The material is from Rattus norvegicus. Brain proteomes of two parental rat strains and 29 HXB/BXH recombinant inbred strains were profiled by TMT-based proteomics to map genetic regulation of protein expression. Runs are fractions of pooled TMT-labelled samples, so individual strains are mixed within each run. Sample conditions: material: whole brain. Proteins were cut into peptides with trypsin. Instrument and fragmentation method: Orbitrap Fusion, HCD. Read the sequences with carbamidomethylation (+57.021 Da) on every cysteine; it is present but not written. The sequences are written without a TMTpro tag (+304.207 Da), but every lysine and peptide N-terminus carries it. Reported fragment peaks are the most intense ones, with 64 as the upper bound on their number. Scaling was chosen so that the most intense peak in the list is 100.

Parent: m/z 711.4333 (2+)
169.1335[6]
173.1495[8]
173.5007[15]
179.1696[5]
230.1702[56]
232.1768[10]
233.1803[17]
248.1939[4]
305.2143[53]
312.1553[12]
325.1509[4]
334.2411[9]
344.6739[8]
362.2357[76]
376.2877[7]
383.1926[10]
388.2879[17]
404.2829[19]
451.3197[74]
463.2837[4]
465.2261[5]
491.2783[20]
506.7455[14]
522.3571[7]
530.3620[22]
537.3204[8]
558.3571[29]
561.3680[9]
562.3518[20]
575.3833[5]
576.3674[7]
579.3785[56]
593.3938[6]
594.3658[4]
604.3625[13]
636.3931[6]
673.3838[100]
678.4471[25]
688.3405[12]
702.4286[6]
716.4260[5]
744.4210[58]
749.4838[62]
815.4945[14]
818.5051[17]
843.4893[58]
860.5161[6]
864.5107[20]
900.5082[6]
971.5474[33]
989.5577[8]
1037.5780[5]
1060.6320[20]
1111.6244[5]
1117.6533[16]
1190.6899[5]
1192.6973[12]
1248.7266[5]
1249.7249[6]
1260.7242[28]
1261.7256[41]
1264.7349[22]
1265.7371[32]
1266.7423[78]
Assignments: 305.2143 -> tag ion, 312.1553 -> internal PVD, 334.2411 -> a1, 362.2357 -> b1, 383.1926 -> internal PVDA, 451.3197 -> y1, 530.3620 -> a3, 558.3571 -> b3, 561.3680 -> y2-H2O, 562.3518 -> y2-NH3, 579.3785 -> y2, 673.3838 -> b4, 678.4471 -> y3, 702.4286 -> precursor-H2O 2+, 716.4260 -> a5, 744.4210 -> b5, 749.4838 -> y4, 815.4945 -> a6, 843.4893 -> b6, 864.5107 -> y5, 971.5474 -> b7, 1060.6320 -> y7
Possible identities:
1. GPVDAVQK (99%)
PTMs: only the fixed ones
Calculated monoisotopic mass: 1420.8535 Da
Precursor error: -1.0 ppm
Backbone bonds with an ion: 6 of 7
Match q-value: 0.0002
Order taken from the database: P2-V3